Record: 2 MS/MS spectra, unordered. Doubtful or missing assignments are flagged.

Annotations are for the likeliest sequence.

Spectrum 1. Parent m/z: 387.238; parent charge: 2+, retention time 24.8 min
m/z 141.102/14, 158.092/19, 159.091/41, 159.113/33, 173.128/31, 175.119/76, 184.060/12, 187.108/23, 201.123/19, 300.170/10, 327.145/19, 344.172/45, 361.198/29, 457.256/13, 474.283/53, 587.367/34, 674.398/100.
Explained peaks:
y1 +R	175.119
y4 +KGN	474.283
y5 +L	587.367
y6 +S	674.398
b2 +VS	187.108
y1-NH3	158.092
y4-NH3	457.256
a2	159.113
int(SL-CO)	173.128
int(SL)	201.123
int(KGN)	300.170
Call: VSLKGNR
Confidence: 0.90
Formula: C32H60N12O10
Bond coverage: 4 of 6
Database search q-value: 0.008
Protein: Bcl-2-associated transcription factor 1 (BCLAF1, Q9NYF8)

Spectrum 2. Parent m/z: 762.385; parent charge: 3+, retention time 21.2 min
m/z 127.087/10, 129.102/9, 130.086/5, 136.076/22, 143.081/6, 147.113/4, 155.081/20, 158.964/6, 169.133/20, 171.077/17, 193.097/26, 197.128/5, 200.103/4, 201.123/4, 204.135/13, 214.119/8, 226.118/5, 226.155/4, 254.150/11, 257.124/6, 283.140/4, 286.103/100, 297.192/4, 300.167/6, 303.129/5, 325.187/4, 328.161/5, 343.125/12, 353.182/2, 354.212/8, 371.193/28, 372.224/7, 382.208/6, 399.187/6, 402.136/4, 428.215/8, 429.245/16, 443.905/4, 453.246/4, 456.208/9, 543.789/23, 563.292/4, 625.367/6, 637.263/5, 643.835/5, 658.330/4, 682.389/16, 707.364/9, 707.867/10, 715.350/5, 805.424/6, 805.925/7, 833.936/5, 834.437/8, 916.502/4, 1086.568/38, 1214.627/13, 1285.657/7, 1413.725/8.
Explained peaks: -
Call: unassigned

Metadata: Source species: Homo sapiens. Enzyme: trypsin. The experiment used Q Exactive as its mass spectrometer.